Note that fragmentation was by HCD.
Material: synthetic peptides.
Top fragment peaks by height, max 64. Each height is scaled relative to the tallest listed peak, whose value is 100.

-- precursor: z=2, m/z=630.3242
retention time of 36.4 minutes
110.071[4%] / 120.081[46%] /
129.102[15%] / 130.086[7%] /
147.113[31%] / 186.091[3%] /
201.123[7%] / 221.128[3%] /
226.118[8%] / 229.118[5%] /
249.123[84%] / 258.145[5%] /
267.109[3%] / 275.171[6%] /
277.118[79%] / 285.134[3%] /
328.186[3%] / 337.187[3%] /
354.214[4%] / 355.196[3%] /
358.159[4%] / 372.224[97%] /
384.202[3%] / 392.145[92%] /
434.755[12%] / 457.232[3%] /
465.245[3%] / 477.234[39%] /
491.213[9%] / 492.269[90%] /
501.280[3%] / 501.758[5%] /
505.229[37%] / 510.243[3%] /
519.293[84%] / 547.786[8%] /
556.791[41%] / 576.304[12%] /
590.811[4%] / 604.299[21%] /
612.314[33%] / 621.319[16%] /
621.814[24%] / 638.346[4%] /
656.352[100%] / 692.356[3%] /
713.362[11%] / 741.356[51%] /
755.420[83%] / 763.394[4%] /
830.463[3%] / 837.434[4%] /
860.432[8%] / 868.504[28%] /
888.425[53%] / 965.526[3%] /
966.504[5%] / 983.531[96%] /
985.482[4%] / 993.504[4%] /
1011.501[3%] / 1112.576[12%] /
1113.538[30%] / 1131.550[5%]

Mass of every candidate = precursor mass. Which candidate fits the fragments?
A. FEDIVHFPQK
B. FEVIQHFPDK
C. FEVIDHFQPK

A, peptide FEDIVHFPQK.

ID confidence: 99%
What each peak is: [(110.071, "Imm-H"), (120.081, "Imm-F"), (129.102, "y1-H2O+"), (130.086, "y1-NH3+"), (147.113, "y1+"), (201.123, "internal DI-CO"), (226.118, "internal PQ"), (229.118, "internal DI"), (249.123, "a2+"), (258.145, "y2-NH3+"), (275.171, "y2+"), (277.118, "b2+"), (285.134, "internal HF"), (328.186, "internal DIV"), (354.214, "y3-H2O+"), (355.196, "y3-NH3+"), (358.159, "internal EDI"), (372.224, "y3+"), (384.202, "internal VHF"), (392.145, "b3+"), (434.755, "y7++"), (457.232, "internal EDIV"), (465.245, "internal DIVH"), (477.234, "a4+"), (492.269, "y8++"), (501.280, "y4-H2O+"), (505.229, "b4+"), (510.243, "internal HFPQ"), (519.293, "y4+"), (547.786, "y9-H2O++"), (556.791, "y9++"), (576.304, "a5+"), (604.299, "b5+"), (621.319, "p-H2O++"), (621.814, "p-NH3++"), (656.352, "y5+"), (713.362, "a6+"), (741.356, "b6+"), (755.420, "y6+"), (860.432, "a7+"), (868.504, "y7+"), (888.425, "b7+"), (965.526, "y8-H2O+"), (966.504, "y8-NH3+"), (983.531, "y8+"), (985.482, "b8+"), (1112.576, "y9+"), (1113.538, "b9+")]